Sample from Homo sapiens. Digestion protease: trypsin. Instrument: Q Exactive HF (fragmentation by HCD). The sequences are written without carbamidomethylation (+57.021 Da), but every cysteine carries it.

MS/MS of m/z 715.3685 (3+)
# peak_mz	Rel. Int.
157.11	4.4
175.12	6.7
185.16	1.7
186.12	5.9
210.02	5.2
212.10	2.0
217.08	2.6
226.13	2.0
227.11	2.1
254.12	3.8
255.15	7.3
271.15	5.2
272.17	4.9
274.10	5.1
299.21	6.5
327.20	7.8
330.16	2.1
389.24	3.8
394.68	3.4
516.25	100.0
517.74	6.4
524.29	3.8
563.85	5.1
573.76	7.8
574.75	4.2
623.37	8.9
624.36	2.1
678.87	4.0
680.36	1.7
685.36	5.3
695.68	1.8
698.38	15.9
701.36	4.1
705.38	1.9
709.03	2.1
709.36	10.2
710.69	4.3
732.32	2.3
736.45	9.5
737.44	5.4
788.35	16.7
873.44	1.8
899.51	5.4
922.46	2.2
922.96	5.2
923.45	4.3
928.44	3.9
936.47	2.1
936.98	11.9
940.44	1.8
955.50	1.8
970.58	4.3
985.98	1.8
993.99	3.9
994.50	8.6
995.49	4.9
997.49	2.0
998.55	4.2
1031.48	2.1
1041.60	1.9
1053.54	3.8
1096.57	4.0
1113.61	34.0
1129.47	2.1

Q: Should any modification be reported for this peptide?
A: Yes. On the peptide: deamidation on N10.

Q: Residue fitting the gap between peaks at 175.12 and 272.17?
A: Here the gap is 97.05, a match for proline (P) with its residue mass of 97.05.

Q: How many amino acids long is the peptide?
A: The peptide has 18 residues.

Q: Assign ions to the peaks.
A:
mz,ion
157.11,y1-H2O
175.12,y1
186.12,y3²⁺
212.10,NP internal
254.12,b2-NH3
255.15,y2-NH3
271.15,b2
272.17,y2
394.68,y6²⁺
516.25,y8²⁺
524.29,b5
573.76,y9²⁺
623.37,b6
678.87,b12²⁺
709.36,prec-H2O³⁺
736.45,b7
788.35,y6
899.51,b8
928.44,b16-NH3²⁺
936.98,b16²⁺
985.98,y17-NH3²⁺
994.50,y17²⁺
1031.48,y8
1096.57,b10-NH3
1113.61,b10
1129.47,y9-NH3

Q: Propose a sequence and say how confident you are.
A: RNPGVVIYVN[Deamidated]SRPCCVPR (confidence 99%)

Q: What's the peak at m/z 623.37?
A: Identity of m/z 623.37: b6 - the first 6 residues (RNPGVV), charge 1+.

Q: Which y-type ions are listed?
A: y1, y2, y3, y6, y8, y9 and y17.

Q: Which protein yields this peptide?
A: Large ribosomal subunit protein mL43 (MRPL43, Q8N983), residues 57 to 74.